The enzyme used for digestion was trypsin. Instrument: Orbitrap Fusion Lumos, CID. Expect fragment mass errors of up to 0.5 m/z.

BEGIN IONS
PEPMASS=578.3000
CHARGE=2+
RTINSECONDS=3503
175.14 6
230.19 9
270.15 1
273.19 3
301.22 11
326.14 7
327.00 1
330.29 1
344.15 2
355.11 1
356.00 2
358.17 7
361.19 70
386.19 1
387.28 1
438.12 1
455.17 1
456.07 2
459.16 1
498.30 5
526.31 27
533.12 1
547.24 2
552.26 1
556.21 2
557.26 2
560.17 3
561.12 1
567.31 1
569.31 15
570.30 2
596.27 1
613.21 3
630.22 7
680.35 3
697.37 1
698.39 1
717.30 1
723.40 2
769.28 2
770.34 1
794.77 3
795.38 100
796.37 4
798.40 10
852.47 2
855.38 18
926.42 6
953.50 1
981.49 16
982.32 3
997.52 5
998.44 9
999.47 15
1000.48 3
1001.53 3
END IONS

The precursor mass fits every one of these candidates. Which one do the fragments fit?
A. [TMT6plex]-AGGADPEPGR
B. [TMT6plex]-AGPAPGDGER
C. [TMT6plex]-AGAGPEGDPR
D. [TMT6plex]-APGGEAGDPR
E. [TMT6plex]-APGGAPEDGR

Answer: B

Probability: 99%
Peak assignments:
y1: 175.14
y3: 361.19
y6: 630.22
y8: 798.40
y9: 855.38
b1: 301.22
b2: 358.17
b4: 526.31
b6: 680.35
b7: 795.38
b8: 852.47
b9: 981.49
y3-NH3: 344.15
y6-NH3: 613.21
a1: 273.19
a4: 498.30
parent-H2O++: 569.31
b7 iso1: 796.37
b9 iso1: 982.32